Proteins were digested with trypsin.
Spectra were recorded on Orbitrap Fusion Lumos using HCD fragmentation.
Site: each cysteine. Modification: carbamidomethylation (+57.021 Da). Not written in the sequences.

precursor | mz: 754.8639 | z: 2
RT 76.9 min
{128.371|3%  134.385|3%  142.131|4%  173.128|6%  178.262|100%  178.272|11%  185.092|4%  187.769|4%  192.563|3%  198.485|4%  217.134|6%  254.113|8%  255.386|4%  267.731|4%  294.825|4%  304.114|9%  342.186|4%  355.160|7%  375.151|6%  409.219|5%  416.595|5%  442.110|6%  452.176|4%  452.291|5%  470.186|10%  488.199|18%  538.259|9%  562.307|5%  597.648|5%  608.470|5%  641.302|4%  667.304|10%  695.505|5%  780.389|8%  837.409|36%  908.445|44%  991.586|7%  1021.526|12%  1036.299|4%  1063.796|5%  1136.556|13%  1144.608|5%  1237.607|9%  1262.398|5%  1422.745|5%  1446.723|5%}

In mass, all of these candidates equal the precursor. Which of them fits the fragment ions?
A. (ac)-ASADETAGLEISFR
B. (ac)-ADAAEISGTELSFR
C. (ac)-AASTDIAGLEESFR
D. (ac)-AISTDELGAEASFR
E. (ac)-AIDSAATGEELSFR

C

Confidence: 99%
What each peak is: 908.45: y8; 837.41: y7; 488.20: b5; 1136.56: y10; 1021.53: y9; 667.30: y5; 470.19: b5-H2O; 304.11: internal-STD; 538.26: y4; 1237.61: y11; 780.39: y6; 254.11: b3-H2O; 355.16: b4-H2O; 375.15: internal-ASTD; 409.22: y3; 185.09: b2